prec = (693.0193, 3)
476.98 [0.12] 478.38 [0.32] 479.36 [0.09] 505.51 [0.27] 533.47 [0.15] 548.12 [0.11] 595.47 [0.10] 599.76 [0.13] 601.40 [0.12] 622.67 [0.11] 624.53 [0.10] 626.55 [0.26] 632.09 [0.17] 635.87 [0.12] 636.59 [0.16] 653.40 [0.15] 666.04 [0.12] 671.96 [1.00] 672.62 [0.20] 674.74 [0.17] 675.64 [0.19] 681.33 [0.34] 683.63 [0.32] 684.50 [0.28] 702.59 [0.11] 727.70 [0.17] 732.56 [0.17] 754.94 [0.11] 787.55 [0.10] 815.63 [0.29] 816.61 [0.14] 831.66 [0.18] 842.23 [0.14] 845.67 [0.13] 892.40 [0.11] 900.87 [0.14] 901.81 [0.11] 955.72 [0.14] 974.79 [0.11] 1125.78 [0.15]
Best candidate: RGEFIVIHGIESDSAATM(+15.99)K (0.99)
Modifications: oxidation on M18 | Monoisotopic mass: 2076.0310 Da | Precursor mass error: +2.4 ppm | Cleavages seen: 8 of 18
Peak assignments: 478.38 (y9^2) | 815.63 (b7) | 505.51 (b9^2) | 626.55 (b11^2) | 727.70 (b13^2) | 632.09 (y12^2) | 1125.78 (y11) | 816.61 (b7 M+1) | 842.23 (b16^2) | 955.72 (y9) | 476.98 (b8^2) | 702.59 (b6) | 624.53 (y6)

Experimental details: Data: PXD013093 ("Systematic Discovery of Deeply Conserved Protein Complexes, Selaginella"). Organism of origin: Selaginella moellendorffii. Recorded for this sample: run type: fraction series; material: green tissue; extract: native protein extract, size exclusion chromatography; fraction: SEC fraction 04. Digestion protease: trypsin. Spectra from Orbitrap Fusion Lumos. Expect fragment mass errors of up to 0.5 m/z.